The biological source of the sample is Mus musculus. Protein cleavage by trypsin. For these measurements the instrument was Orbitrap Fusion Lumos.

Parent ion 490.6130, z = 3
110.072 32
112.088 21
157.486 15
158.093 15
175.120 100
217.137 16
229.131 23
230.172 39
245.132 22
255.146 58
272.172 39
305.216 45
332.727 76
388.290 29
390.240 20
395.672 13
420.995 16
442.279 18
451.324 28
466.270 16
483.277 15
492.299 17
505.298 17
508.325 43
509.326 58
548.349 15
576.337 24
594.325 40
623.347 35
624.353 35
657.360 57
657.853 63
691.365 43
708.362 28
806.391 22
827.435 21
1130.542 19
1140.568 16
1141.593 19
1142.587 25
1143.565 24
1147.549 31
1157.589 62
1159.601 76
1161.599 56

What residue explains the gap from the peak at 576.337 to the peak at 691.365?
It works out to 115.028, which fits aspartate (D) (residue mass 115.027).

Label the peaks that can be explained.
y1 +R	175.120
y3^2 +GK(+304.21)	332.727
y4^2 +D	390.240
y6^2 +AD	483.277
b2 +(+304.21)-AE	505.298
b3 +A	576.337
b4 +D	691.365
b5 +D	806.391
y1-NH3	158.093
imm. R-NH3	112.088
intact tag	305.216

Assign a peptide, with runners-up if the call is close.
{"(+304.21)-AEADDGK(+304.21)R": "98%"}